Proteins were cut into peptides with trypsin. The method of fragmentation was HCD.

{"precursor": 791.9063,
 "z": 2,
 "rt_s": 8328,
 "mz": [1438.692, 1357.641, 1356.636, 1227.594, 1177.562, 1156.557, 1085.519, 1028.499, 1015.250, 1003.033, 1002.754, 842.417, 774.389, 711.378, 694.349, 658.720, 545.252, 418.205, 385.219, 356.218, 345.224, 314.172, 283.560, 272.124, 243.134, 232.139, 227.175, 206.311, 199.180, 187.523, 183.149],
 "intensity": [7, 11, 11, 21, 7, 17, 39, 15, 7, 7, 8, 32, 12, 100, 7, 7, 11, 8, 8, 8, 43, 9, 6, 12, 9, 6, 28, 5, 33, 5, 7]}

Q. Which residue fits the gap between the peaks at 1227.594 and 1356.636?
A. Difference 129.042, in line with glutamate (E) (residue mass 129.043).

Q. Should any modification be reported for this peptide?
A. None to report.

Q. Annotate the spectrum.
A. y3 (345.22) | y7 (711.38) | y8 (842.42) | y9 (1028.50) | y10 (1085.52) | y11 (1156.56) | y12 (1227.59) | y13 (1356.64) | b2 (227.18) | b3 (356.22) | y7-NH3 (694.35) | a2 (199.18) | LE internal (243.13) | EAA internal (272.12) | LEA internal (314.17) | y13 13C (1357.64)

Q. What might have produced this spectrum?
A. LLEAAGWMPGPDGIR
Confidence: confident, 99%
Could also be: -